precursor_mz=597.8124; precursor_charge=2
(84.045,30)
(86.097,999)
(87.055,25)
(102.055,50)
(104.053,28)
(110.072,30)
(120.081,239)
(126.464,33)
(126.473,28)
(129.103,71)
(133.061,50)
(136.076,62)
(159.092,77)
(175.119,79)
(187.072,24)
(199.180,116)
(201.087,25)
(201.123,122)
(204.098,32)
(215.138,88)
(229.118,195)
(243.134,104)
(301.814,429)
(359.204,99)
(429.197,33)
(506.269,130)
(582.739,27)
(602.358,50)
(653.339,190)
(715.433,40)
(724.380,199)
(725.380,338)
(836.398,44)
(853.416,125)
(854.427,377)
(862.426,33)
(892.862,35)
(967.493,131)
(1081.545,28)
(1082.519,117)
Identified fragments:
m/z 175.119: y1
m/z 359.204: y3
m/z 506.269: y4
m/z 653.339: y5
m/z 724.380: y6
m/z 853.416: y7
m/z 1081.545: y9
m/z 229.118: b2
m/z 836.398: y7-NH3
m/z 201.123: a2
m/z 201.087: int EA
m/z 215.138: int IE-CO
m/z 243.134: int IE
m/z 429.197: int DIEA
m/z 84.045: imm. E-H2O
m/z 86.097: imm. L/I
m/z 102.055: imm. E
m/z 120.081: imm. F
Top candidate: IDIEAFFPSR
Match probability: 99%
Chemical formula: C56H83N13O16
Calculated monoisotopic mass: 1193.6081 Da
Explained intensity: 56%
Backbone bonds with an ion: 8 of 9
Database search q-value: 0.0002
Protein's organism: Sordaria macrospora
Observed mass: 1193.610 Da

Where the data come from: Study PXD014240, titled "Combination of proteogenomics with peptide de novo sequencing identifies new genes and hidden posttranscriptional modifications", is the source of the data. The specimen is from Sordaria macrospora. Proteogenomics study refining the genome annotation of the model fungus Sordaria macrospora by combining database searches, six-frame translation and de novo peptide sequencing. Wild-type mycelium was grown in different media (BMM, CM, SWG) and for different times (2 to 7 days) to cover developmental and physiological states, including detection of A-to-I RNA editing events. Sample conditions: strain: R19027 (wild type); genotype: wild type; genome: PRJNA391581; material: mycelium; time: 7 days; medium: BMM liquid medium; method: trypsin digestion, pH 8. The peptides come from proteins digested with trypsin.